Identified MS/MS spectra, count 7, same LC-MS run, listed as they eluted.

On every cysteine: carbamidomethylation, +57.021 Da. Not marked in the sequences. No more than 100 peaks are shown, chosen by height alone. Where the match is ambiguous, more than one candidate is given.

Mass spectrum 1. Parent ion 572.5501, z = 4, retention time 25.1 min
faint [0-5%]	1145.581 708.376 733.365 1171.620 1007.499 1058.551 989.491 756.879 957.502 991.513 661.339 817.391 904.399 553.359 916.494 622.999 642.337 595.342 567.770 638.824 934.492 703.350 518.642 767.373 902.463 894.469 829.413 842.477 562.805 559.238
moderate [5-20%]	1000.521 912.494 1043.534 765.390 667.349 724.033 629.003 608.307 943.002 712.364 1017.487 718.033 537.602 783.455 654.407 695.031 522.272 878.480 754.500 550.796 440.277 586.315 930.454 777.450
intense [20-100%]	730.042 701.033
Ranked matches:
#1 VSTDESDRLLKMEETLHKR - 99%
Molecular formula: C95H163N29O34S; Explained intensity: 64%; Source protein: Chaperone protein ClpC1, chloroplastic (CLPC1, Q9FI56); Organism: Arabidopsis thaliana
Peaks accounted for:
y3 440.277
y12^3 518.642
y8^2 522.272
y4 553.359
y9^2 586.315
y15^3 629.003
y5 654.407
y16^3 667.349
y17^3 701.033
y18^3 730.042
y12^2 777.450
y6 783.455
b14^2 817.391
y14^2 878.480
y7-H2O 894.469
y7 912.494
y15-NH3^2 934.492
y15^2 943.002
y16-H2O^2 991.513
y16^2 1000.521
y8 1043.534
y9 1171.620

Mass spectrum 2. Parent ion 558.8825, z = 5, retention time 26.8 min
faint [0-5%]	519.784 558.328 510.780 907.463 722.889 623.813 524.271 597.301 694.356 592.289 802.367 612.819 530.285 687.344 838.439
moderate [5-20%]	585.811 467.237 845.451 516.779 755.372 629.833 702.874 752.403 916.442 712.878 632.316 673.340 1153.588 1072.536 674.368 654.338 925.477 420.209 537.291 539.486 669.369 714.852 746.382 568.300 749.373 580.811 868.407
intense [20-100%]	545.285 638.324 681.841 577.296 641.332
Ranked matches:
#1 LTGKHETASIDQFSWGVANRGCSIR - 90%
Molecular formula: C119H188N38O38S; Explained intensity: 72%
Peaks accounted for:
y8^2 467.237
b10-H2O^2 510.780
y9^2 516.779
b10^2 519.784
y10^2 545.285
b11-H2O^2 568.300
b11^2 577.296
y5 592.289
b12-H2O^2 632.316
y11^2 638.324
b12^2 641.332
y12^2 681.841
b13^2 714.852
y13-H2O^2 746.382
b14-H2O^2 749.373
y13^2 755.372
b8 838.439
y15-NH3^2 868.407
b9-H2O 907.463
y8-NH3 916.442
b9 925.477
y10-NH3 1072.536
b11 1153.588

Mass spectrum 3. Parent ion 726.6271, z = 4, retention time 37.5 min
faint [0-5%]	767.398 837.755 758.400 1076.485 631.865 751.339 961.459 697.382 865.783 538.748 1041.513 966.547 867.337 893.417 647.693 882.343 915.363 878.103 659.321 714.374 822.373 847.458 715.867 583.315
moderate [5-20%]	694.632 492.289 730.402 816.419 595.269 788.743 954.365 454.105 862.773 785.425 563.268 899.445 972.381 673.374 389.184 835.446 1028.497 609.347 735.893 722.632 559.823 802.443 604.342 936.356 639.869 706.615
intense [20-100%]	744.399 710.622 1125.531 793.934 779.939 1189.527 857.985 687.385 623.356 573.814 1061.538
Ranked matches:
#1 SRRDILLEYVQNVKPEFM(ox)EM(ox)FVK - 90%
Molecular formula: C130H207N33O38S2; Explained intensity: 57%
Peaks accounted for:
b8^2 492.289
y9-CH4SO^2 563.268
b9^2 573.814
y9^2 595.269
b10^2 623.356
b16^3 647.693
y10^2 659.321
b11^2 687.385
b12-NH3^2 735.893
b12^2 744.399
b13-NH3^2 785.425
b19^3 788.743
b13^2 793.934
b20^3 837.755
b14^2 857.985
b8-NH3 966.547
y9-CH4SO 1125.531
y9 1189.527

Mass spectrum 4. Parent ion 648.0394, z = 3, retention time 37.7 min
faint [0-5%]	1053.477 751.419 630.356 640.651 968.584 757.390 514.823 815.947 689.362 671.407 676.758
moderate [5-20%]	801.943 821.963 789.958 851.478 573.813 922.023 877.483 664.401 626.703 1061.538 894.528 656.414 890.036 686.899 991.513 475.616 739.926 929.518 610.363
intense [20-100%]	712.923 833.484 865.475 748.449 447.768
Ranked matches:
#1 VLSM(ox)APGLERLNILPFR - 90%
Molecular formula: C88H148N24O23S; Explained intensity: 66%
Peaks accounted for:
y8^2 514.823
precursor-CH4SO^3 626.703
y11^2 664.401
y12^2 712.923
y13-NH3^2 739.926
y13^2 748.449
y14^2 821.963
y15-CH4SO^2 833.484
y15^2 865.475
y16^2 922.023

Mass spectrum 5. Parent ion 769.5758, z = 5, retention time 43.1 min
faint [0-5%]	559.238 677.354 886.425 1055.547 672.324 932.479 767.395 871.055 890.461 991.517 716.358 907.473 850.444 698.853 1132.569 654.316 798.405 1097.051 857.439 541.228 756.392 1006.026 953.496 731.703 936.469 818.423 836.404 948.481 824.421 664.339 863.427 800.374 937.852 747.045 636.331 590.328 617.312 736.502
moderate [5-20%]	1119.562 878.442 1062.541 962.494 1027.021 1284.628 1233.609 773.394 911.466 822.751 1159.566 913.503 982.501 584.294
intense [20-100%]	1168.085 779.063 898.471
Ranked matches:
#1 SAAEEALQSFSGVTMPNAEQPFRLNWASFSTGEKR - 90%
Molecular formula: C168H255N47O55S; Explained intensity: 74%
Peaks accounted for:
b6-H2O 541.228
b6 559.238
y5 590.328
b7-H2O 654.316
b7 672.324
y6 677.354
y13-H2O^2 767.395
y20^3 779.063
b8 800.374
y21^3 822.751
y7 824.421
y15^2 898.471
y8 911.466
y16-H2O^2 953.496
y16^2 962.494
y9 982.501
y17^2 1027.021
y18^2 1062.541
y19^2 1119.562
y20-NH3^2 1159.566
y20^2 1168.085
y21^2 1233.609

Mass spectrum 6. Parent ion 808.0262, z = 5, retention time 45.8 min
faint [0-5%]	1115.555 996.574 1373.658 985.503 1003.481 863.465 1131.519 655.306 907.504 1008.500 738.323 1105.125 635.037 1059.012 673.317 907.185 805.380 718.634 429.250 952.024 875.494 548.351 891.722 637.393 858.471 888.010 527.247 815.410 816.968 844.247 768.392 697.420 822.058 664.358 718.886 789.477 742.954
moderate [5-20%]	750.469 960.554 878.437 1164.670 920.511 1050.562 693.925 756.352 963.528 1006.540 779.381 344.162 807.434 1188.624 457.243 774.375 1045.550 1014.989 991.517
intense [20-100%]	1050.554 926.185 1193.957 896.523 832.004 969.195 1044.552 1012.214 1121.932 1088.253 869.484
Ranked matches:
#1 TQNLSETIDEEGLGRVSSEAQEYILRLQSQLSSVKK - 90%
Molecular formula: C171H287N49O63; Explained intensity: 73%
Peaks accounted for:
b3 344.162
a4 429.250
b4 457.243
b5-NH3 527.247
y11^2 637.393
b6-H2O 655.306
b6 673.317
y12^2 693.925
y13^2 750.469
b7-H2O 756.352
b7 774.375
y7 789.477
y14^2 832.004
y23^3 869.484
y15-NH3^2 888.010
y15^2 896.523
y24^3 907.185
y25^3 926.185
y16^2 960.554
y26^3 969.195
y27^3 1012.214
y28^3 1050.554
b20^2 1059.012
y29^3 1088.253
y30^3 1121.932
b10 1131.519
y32^3 1193.957
b25-NH3^2 1373.658

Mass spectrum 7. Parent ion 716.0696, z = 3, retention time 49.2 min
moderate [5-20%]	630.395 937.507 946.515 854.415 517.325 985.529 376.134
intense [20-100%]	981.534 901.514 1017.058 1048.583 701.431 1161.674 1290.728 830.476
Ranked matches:
#1 IAASNASLKELFAEALRLTGA - 90%
Molecular formula: C95H160N26O30; Explained intensity: 83%
Peaks accounted for:
y6 630.395
y7 701.431
y8 830.476
y9 901.514
y18-NH3^2 937.507
y19^2 981.534
b10 985.529
y20^2 1017.058
y10 1048.583
y11 1161.674

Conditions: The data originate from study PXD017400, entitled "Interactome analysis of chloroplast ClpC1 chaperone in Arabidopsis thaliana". The sample material stems from Arabidopsis thaliana. Sample details: material: rosette leaf, StrepTactin affinity eluate. Enzymatic digestion was performed using trypsin. The measurements were made on Q Exactive.